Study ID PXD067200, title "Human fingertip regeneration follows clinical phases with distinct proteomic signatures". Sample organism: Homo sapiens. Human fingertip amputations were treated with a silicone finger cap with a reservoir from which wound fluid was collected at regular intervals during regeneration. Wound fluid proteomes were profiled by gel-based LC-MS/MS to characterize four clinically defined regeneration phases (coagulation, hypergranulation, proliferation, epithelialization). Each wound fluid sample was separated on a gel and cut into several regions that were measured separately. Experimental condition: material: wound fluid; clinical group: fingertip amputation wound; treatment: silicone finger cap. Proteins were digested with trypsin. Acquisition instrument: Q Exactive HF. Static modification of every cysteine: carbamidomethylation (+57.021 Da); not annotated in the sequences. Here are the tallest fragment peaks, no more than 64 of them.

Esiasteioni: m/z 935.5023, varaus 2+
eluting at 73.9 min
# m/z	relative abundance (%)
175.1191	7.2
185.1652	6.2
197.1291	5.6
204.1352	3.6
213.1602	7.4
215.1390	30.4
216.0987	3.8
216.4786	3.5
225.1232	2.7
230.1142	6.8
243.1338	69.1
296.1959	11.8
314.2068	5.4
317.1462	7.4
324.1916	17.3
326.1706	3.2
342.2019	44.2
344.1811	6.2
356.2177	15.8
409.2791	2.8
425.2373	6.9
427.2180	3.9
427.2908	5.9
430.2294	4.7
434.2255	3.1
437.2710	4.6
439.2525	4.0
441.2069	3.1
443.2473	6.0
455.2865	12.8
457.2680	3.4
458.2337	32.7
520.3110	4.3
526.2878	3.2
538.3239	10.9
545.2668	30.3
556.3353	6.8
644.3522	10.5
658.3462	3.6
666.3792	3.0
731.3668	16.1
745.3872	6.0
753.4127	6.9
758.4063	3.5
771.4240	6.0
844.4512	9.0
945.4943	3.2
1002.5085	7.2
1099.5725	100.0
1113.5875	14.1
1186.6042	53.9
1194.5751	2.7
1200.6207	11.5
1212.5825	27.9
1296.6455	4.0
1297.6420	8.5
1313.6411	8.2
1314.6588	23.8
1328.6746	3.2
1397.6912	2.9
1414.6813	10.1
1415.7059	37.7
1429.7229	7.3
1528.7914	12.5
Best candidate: unassigned
Observed mass: 1868.990 Da